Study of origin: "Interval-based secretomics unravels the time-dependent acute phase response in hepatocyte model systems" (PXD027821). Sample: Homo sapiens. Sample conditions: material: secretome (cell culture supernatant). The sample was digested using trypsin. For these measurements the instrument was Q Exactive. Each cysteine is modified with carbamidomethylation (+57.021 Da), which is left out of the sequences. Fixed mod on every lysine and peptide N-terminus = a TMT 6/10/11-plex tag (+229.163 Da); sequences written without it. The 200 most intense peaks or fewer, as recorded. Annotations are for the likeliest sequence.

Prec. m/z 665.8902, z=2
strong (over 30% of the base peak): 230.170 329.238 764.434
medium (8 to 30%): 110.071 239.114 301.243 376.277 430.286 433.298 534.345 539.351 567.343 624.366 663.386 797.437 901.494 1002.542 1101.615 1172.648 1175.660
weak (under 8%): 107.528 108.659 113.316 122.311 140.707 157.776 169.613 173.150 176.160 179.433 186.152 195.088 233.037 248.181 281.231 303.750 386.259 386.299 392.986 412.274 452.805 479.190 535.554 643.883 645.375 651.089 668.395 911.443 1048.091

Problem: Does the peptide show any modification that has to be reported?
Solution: No reportable modification.

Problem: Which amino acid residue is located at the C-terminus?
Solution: K, that is, lysine.

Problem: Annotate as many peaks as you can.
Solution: y(1) +K = 376.277, y(2) +G = 433.298, y(3) +T = 534.345, y(4) +E = 663.386, y(5) +T = 764.434, y(6) +H = 901.494, y(7) +T = 1002.542, b(1) +V = 329.238, b(2) +T = 430.286, b(3) +H = 567.343, b(4) +T = 668.395, b(5) +E = 797.437, y(4)-H2O = 645.375, b(2)-H2O = 412.274, a(1) = 301.243, a(3) = 539.351, TH internal = 239.114, immonium H = 110.071, whole tag = 230.170

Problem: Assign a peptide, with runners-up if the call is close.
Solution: VTHTETGK (prob. 99%)

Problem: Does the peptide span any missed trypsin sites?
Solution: None.

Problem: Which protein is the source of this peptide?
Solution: SWI/SNF-related matrix-associated actin-dependent regulator of chromatin subfamily A member 2 (SMARCA2, P51531), residues 597 to 604.

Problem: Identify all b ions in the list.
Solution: b1, b2, b3, b4 and b5.

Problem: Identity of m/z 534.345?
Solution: The ion y(3) gives the peak at m/z 534.345; it corresponds to the last 3 residues (TGK), charge 1+.